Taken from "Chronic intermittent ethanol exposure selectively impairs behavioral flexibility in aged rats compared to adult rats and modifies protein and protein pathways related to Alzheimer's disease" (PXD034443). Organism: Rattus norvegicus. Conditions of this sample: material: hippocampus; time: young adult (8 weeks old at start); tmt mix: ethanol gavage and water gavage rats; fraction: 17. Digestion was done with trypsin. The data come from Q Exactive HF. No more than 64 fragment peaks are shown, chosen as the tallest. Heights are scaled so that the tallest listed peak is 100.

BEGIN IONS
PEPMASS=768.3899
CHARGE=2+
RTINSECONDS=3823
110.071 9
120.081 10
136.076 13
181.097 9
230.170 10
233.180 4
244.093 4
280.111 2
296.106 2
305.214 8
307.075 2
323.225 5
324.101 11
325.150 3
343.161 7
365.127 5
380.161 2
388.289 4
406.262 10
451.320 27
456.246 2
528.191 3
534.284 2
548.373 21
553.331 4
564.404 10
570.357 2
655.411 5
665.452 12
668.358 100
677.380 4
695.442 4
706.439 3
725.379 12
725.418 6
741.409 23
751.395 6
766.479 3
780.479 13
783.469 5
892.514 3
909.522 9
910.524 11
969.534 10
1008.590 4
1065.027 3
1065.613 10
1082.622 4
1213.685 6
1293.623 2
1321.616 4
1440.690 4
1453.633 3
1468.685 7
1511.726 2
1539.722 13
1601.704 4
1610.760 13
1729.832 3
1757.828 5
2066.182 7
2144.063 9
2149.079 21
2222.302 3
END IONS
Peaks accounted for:
y1 +K(tmtpro): 451.320
y2 +L: 564.404
y3 +T: 665.452
y4 +D: 780.479
y5 +E: 909.522
y6 +V: 1008.590
y7 +G: 1065.613
b2 +YC(cam): 324.101
b4 +FG: 528.191
a2: 296.106
int C(cam)FG: 365.127
imm. F: 120.081
imm. Y: 136.076
intact tag: 305.214
Suggested sequence: YC(cam)FGVEDTLK(tmtpro) [99%]
PTMs: carbamidomethylation on C2 and a TMTpro tag on K10; Share of listed intensity explained: 25%; Cleavages seen: 8 of 9; Source protein: Eukaryotic peptide chain release factor subunit 1 (Etf1, Q5U2Q7); Order taken from the database: Y1-C2